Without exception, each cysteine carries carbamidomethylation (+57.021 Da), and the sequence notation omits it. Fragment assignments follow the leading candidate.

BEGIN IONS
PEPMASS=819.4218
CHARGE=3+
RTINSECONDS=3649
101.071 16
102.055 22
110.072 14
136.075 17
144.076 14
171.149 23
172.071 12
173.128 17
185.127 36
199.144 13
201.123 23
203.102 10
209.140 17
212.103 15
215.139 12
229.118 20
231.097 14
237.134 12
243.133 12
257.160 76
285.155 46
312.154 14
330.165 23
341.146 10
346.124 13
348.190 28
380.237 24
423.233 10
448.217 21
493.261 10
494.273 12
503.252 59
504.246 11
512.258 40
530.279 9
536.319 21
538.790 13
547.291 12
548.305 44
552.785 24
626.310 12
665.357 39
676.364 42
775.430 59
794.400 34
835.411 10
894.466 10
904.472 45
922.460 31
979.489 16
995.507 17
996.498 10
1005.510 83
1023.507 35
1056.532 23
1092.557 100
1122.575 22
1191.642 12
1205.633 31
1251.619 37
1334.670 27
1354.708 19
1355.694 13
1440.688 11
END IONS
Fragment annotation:
y1	185.127
y2	348.190
y4	548.305
y5	676.364
y6	775.430
y7	904.472
y9	1092.557
y10	1205.633
y11	1334.670
b3	423.233
b4	536.319
b5	665.357
b6	794.400
b7	922.460
b8	1023.507
b8++	512.258
b9	1122.575
b10	1251.619
b10++	626.310
b8-H2O++	503.252
b9-H2O++	552.785
a7	894.466
a8	995.507
int. TV-CO	173.128
int. TV	201.123
int. TE-CO	203.102
int. LE-CO	215.139
int. VE	229.118
int. TE	231.097
int. LE	243.133
int. TVE-H2O	312.154
int. TVE	330.165
immonium Q	101.071
immonium E	102.055
immonium Y	136.075
Candidates, best first:
#1 R[+10.0083]QQLEEQTVELSTEVQSLYR[+10.0083] 99%
Chemical formula: C91[13C]12H170N22[15N]8O38
Calculated monoisotopic mass: 2455.2458 Da
Precursor error: -0.9 ppm
Bond coverage: 15 of 19
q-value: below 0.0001
Order taken from the database: R1-Q3, S12-T13, S17-L18

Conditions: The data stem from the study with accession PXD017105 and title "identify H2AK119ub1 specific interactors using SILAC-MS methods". Organism of origin: Homo sapiens. Conditions of this sample: strain: HEK293T; material: nuclear extract pull-down; extract: mononucleosome pull-down, in-gel digest; bait: H2AK119ub1 mononucleosome and unmodified H2A mononucleosome mixed. The protease used was trypsin. How were the spectra acquired? On Q Exactive, using HCD.